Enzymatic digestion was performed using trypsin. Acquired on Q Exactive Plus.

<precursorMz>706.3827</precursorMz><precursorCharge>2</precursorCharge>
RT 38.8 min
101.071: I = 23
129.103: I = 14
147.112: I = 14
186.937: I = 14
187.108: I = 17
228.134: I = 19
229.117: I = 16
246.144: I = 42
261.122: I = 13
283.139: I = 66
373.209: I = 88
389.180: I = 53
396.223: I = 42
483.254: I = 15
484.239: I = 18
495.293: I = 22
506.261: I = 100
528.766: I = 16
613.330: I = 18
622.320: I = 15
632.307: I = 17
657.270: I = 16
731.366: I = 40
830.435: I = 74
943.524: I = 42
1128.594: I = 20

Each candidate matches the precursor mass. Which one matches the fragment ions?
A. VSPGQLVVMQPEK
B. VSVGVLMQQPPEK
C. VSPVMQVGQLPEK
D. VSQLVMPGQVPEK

The answer is A, VSPGQLVVMQPEK. Count of matched b and y ions: 9 for A, 4 for B, 5 for C and 4 for D.

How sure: 99%
Fragment matches:
y3 373.21
y7 830.44
int. PGQ 283.14
y8 943.52
int. PGQL 396.22
y6 731.37
Imm-Q 101.07
int. PGQLV 495.29
y10 1128.59
y11++ 613.33
y4-NH3 484.24
b2 187.11
y5 632.31
y4-H2O 483.25
y1-H2O 129.10
y1 147.11